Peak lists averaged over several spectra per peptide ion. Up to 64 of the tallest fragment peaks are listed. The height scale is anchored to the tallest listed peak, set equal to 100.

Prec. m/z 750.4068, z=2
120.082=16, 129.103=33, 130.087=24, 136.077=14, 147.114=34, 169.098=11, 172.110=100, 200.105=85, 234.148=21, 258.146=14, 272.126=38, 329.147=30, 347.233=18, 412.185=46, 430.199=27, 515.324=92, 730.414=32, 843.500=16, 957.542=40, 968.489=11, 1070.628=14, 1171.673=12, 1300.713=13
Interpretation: [+57.0215]-AAETLNLSQPALSK
Estimated confidence: 99%
Also possible: n/a
Modified residues: carbamidomethylation on the N-terminus
Calculated mass: 1498.7991 Da
Share of listed intensity explained: 89%
Cleavages seen: 10 of 13
Source protein: Uncharacterized HTH-type transcriptional regulator YdcI (ydcI, P77171)
Position in protein: 31-44
Residues whose order the peaks leave open: A1-A2, S8-Q9, P10-A11
Ions assigned:
147.114 → y1
234.148 → y2
347.233 → y3
515.324 → y5
730.414 → y7
843.500 → y8
957.542 → y9
1070.628 → y10
1171.673 → y11
1300.713 → y12
200.105 → b2
329.147 → b3
430.199 → b4
129.103 → y1-H2O
130.087 → y1-NH3
412.185 → b4-H2O
968.489 → b9-NH3
172.110 → a2
169.098 → int PA

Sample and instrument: The sample originates from Escherichia coli. The fragments were produced by HCD.